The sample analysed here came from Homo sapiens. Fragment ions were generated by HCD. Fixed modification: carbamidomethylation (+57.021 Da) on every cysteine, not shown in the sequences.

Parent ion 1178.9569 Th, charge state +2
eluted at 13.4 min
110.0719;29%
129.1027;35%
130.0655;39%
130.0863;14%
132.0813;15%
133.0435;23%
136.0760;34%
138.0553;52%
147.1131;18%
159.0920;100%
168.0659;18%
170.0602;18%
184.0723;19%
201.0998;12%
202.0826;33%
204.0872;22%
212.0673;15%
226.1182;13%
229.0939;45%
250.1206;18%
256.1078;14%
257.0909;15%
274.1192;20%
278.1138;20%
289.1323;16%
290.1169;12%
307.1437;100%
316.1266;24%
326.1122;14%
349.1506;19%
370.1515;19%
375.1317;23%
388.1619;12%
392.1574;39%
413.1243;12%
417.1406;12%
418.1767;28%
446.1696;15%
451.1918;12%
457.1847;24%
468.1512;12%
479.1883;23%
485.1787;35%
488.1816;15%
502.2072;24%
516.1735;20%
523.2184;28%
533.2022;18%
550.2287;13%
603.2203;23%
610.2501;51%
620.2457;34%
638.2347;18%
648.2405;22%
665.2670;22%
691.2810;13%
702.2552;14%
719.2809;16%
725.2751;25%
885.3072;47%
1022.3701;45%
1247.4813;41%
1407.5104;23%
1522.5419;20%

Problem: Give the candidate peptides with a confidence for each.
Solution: WSNNYAVDCPQHCDSSECK - near certain, 99%

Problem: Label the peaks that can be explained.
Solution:
147.1131,y1
307.1437,y2
523.2184,y4
610.2501,y5
725.2751,y6
885.3072,y7
1022.3701,y8
1247.4813,y10
1407.5104,y11
1522.5419,y12
274.1192,b2
388.1619,b3
502.2072,b4
665.2670,b5
129.1027,y1-H2O
130.0863,y1-NH3
289.1323,y2-H2O
290.1169,y2-NH3
418.1767,y3-H2O
256.1078,b2-H2O
370.1515,b3-H2O
485.1787,b4-NH3
648.2405,b5-NH3
719.2809,b6-NH3
184.0723,internal SN-H2O
201.0998,internal NN-CO
202.0826,internal SN
226.1182,internal PQ
229.0939,internal NN
250.1206,internal NY-CO
278.1138,internal NY
316.1266,internal SNN
349.1506,internal NYA
375.1317,internal VDC
392.1574,internal NNY
413.1243,internal HCD
446.1696,internal AVDC
479.1883,internal SNNY
638.2347,internal PQHCD
110.0719,immonium H
133.0435,immonium C(cam)
136.0760,immonium Y
159.0920,immonium W

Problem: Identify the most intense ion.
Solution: Identity of m/z 159.0920: immonium W - the immonium ion of tryptophan.

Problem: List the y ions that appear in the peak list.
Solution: y1, y2, y4, y5, y6, y7, y8, y10, y11 and y12.

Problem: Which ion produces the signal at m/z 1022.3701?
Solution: You are looking at y8 at m/z 1022.3701, which corresponds to the last 8 residues (HCDSSECK), charge 1+.

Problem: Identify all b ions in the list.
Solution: b2, b3, b4 and b5.